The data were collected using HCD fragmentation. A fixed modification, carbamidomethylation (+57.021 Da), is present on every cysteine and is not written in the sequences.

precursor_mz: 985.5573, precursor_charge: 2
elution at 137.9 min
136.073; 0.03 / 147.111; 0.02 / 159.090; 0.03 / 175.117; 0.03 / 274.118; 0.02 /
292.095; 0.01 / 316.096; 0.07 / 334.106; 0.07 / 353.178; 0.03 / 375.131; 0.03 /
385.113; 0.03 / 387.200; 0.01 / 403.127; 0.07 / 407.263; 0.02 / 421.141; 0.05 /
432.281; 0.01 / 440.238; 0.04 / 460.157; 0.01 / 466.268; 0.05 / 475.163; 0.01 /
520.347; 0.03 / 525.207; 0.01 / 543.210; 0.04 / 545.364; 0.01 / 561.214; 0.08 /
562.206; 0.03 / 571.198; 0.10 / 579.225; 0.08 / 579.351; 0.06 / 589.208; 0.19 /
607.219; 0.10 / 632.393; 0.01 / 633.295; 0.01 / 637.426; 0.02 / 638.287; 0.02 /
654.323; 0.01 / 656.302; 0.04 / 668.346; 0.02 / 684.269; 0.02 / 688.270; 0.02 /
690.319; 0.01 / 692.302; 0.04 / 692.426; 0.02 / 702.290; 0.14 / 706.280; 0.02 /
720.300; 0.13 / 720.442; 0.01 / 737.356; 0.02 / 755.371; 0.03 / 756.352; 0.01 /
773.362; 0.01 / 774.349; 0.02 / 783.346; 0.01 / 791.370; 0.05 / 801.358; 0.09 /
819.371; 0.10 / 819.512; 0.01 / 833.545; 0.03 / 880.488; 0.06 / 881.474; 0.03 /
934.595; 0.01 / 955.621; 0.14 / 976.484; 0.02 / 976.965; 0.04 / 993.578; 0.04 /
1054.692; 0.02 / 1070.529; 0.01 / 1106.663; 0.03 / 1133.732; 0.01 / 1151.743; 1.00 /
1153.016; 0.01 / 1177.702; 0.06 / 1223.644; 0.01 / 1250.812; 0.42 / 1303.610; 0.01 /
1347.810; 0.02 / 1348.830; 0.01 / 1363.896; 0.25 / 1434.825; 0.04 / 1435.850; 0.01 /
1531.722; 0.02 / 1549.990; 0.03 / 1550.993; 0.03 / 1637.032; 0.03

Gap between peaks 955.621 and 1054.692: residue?
The difference is 99.071, which corresponds to valine (V), residue mass 99.068.

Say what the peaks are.
1151.743 = y11; 1250.812 = y12; 1363.896 = y13; 589.208 = b5-H2O; 955.621 = y9; 702.290 = b6-H2O; 720.300 = b6; 819.371 = b7; 607.219 = b5; 801.358 = b7-H2O; 579.225 = a5; 316.096 = b3-H2O; 334.106 = b3; 403.127 = b4-H2O; 421.141 = b4; 656.302 = b6-CH4SO; 1550.993 = y14 M+1; 755.371 = b7-CH4SO; 1637.032 = y15; 159.090 = W immonium; 1549.990 = y14; 520.347 = internal-PVPLL; 637.426 = internal-PLLSLL; 1054.692 = y10; 147.111 = y1; 407.263 = internal-PVPL; 274.118 = internal-SW; 632.393 = y6; 545.364 = y5; 292.095 = internal-GM[+15.9949]S; 387.200 = internal-SWI; 432.281 = y4; 1133.732 = y11-H2O

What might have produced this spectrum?
- EGM[+15.9949]SWIVPVPLLSLLTAK (prob. 0.99)

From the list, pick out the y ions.
y1, y4, y5, y6, y9, y10, y11, y12, y13, y14 and y15.

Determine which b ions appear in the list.
b3, b4, b5, b6 and b7.